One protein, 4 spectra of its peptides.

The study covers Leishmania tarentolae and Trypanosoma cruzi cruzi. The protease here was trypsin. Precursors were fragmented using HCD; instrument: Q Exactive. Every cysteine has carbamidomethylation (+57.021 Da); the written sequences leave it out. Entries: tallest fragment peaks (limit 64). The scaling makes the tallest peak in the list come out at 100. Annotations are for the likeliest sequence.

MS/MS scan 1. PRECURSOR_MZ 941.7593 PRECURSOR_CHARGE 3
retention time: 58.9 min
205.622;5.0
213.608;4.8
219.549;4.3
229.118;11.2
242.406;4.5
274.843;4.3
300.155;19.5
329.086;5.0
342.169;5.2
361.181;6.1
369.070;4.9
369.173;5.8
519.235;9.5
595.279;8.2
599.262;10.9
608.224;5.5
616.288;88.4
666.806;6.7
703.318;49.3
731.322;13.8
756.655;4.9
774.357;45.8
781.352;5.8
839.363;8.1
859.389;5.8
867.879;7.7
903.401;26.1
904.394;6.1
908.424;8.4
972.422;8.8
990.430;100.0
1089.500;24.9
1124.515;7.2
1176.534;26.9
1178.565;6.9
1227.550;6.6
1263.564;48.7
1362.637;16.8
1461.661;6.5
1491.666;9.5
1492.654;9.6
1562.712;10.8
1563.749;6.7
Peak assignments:
  229.118 b2
  300.155 b3
  519.235 y4
  595.279 b6
  599.262 y5-NH3
  616.288 y5
  666.806 b12++
  703.318 y6
  731.322 b13++
  774.357 y7
  839.363 b8
  867.879 b16++
  903.401 y8
  908.424 b17-H2O++
  972.422 y9-H2O
  990.430 y9
  1089.500 y10
  1176.534 y11
  1263.564 y12
  1362.637 y13
  1491.666 y14
  1562.712 y15
Leading candidate: LDAASHEDREHAEVSSVSEASPPCSR (99%)

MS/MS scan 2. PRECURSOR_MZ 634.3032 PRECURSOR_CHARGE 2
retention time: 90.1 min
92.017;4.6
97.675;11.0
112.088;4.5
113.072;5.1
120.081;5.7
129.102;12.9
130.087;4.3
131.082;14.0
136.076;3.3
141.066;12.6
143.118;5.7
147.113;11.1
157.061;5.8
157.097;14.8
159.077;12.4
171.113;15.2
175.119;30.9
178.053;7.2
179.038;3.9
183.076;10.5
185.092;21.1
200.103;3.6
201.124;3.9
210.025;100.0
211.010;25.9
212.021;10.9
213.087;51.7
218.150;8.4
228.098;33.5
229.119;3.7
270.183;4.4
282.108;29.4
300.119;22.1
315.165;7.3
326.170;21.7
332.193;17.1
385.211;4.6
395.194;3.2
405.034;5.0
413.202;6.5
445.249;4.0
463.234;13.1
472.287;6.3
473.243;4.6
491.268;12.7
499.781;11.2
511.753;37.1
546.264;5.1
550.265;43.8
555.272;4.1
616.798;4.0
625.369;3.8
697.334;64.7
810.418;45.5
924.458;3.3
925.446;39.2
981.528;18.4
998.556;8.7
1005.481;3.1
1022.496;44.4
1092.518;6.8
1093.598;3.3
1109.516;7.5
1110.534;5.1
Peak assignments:
  120.081 Imm-F
  129.102 y1-H2O
  130.087 y1-NH3
  131.082 a2
  141.066 b2-H2O
  147.113 y1
  157.097 internal-SP-CO
  159.077 b2
  185.092 internal-SP
  201.124 y2-NH3
  213.087 internal-PD
  218.150 y2
  228.098 b3-H2O
  229.119 internal-DL
  282.108 internal-SPD-H2O
  300.119 internal-SPD
  315.165 y3-NH3
  326.170 internal-PDL
  332.193 y3
  413.202 internal-SPDL
  463.234 y4
  473.243 internal-PDLF
  511.753 y9++
  546.264 y10-H2O++
  550.265 y5
  555.272 y10++
  697.334 y6
  810.418 y7
  925.446 y8
  1005.481 y9-NH3
  1022.496 y9
Leading candidate: ASSPDLFSMNAK (99%)

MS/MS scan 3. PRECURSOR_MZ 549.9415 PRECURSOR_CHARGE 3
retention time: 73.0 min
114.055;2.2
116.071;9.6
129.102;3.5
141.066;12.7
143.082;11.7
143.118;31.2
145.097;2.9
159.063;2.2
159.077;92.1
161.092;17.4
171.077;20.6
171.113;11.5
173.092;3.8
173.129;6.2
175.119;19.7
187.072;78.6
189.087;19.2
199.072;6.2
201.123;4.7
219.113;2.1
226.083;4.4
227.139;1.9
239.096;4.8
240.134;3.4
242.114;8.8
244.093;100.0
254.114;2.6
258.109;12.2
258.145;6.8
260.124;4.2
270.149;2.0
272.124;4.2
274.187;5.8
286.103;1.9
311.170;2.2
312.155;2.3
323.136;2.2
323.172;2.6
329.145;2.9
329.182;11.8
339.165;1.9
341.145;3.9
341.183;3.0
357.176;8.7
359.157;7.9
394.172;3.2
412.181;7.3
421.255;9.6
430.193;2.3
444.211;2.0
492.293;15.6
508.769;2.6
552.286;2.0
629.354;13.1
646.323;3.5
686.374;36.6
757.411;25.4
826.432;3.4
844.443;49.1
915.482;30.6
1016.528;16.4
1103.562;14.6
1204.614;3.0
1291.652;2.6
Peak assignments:
  143.118 internal-GL-CO
  145.097 internal-TA-CO
  159.077 a2
  161.092 internal-ST-CO
  171.077 internal-ST-H2O
  171.113 internal-GL
  173.092 internal-TA
  173.129 internal-LS-CO
  175.119 y1
  187.072 b2
  189.087 internal-ST
  201.123 internal-LS
  219.113 internal-AF
  226.083 b3-H2O
  240.134 internal-GLS-H2O
  242.114 internal-STA-H2O
  244.093 b3
  258.145 internal-GLS
  260.124 internal-STA
  274.187 y2
  329.182 a4
  339.165 b4-H2O
  357.176 b4
  421.255 y3
  444.211 b5
  492.293 y4
  508.769 y10++
  552.286 y11++
  629.354 y5
  646.323 y13++
  686.374 y6
  757.411 y7
  826.432 y8-H2O
  844.443 y8
  915.482 y9
  1016.528 y10
  1103.562 y11
  1204.614 y12
  1291.652 y13
Leading candidate: DAGLSTSTASAGHAFVR (99%)

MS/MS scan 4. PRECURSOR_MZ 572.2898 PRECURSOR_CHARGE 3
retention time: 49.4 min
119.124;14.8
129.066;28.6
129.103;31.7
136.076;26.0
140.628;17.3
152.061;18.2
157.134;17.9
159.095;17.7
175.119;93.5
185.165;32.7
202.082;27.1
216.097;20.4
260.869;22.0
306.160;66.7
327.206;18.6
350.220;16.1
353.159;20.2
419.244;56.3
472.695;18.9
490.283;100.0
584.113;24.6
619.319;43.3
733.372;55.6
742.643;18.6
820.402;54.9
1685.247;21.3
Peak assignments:
  129.066 internal-GA
  175.119 y1
  185.165 a2
  202.082 internal-SN
  216.097 internal-GAS
  306.160 y2
  350.220 b3
  419.244 y3
  490.283 y4
  619.319 y5
  733.372 y6
  820.402 y7
Leading candidate: IVHQTSTGASNEALMR (99%)

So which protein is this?
Uncharacterized protein (LtaPh_0200400, A0A640K8F8, Leishmania tarentolae).

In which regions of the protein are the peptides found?
DAGLSTSTASAGHAFVR (75-91), IVHQTSTGASNEALMR (111-126), LDAASHEDREHAEVSSVSEASPPCSR (446-471), ASSPDLFSMNAK (1073-1084).

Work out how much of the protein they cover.
Coverage: 71 of 1102 residues, 6%.